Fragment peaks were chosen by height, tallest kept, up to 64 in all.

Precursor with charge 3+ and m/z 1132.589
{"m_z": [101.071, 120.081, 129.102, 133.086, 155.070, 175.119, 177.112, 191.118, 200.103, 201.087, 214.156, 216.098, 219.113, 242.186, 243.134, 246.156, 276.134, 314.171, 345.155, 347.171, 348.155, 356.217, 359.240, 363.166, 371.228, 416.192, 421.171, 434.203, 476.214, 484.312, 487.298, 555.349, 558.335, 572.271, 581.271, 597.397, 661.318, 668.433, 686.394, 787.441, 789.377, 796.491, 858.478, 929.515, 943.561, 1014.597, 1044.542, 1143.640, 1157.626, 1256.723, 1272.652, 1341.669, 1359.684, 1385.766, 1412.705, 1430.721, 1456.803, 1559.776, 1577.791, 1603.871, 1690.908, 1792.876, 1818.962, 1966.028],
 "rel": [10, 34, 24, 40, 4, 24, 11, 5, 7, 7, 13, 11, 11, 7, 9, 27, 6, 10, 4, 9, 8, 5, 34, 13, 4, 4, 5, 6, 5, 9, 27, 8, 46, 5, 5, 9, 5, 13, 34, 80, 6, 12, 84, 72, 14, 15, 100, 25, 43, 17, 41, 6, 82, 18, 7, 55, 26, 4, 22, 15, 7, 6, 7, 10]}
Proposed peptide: LKLELAQFAELEAFSQFASDLDAATQAQLAR, 0.99
Modified residues: none | Intensity explained: 90% | Cleavages seen: 28 of 30 | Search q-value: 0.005 | Source protein: ATP synthase subunit alpha (atpA, P27179) | Location: 383-413 | Precursor neutral mass: 3394.745 Da
Peak assignments:
y1 175.119
y2 246.156
y3 359.240
y4 487.298
y5 558.335
y6 686.394
y7 787.441
y8 858.478
y9 929.515
y10 1044.542
y11 1157.626
y12 1272.652
y13 1359.684
y14 1430.721
y15 1577.791
y17 1792.876
b2 242.186
b4 484.312
b5 597.397
b6 668.433
b7 796.491
b8 943.561
b9 1014.597
b10 1143.640
b11 1256.723
b12 1385.766
b13 1456.803
b14 1603.871
b15 1690.908
b16 1818.962
b17 1966.028
y13-H2O 1341.669
y14-H2O 1412.705
y15-H2O 1559.776
internal FA-CO 191.118
internal AQ 200.103
internal AE 201.087
internal SQ 216.098
internal FA 219.113
internal LE 243.134
internal QF 276.134
internal ELA 314.171
internal FSQ-H2O 345.155
internal AQF 347.171
internal FAE 348.155
internal LEL 356.217
internal FSQ 363.166
internal KLE 371.228
internal FASD 421.171
internal AFSQ 434.203
internal QFAE 476.214
imm. Q 101.071
imm. F 120.081

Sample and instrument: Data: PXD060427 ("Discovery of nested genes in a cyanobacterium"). Origin (species): Synechocystis sp. PCC 6803. The study combined ribosome profiling and deep proteomics to identify nested genes in the cyanobacterium Synechocystis sp. PCC 6803. FLAG-tagged proteins, including nested-gene products and their host-gene products, with sfGFP-FLAG as control, were expressed from a rhamnose-inducible plasmid and subjected to anti-FLAG co-immunoprecipitation in triplicate. Experimental condition: strain: PCC 6803 wild type; material: cells; genotype: wild type carrying rhamnose-inducible FLAG-tagged protein plasmid; medium: CD medium, high-density cultivation; time: 24 h after rhamnose induction; extract: anti-FLAG co-immunoprecipitation eluate. Cleavage enzyme: trypsin. The instrument used was Q Exactive HF. The software merged each recognised isotope cluster into one peak at charge 1.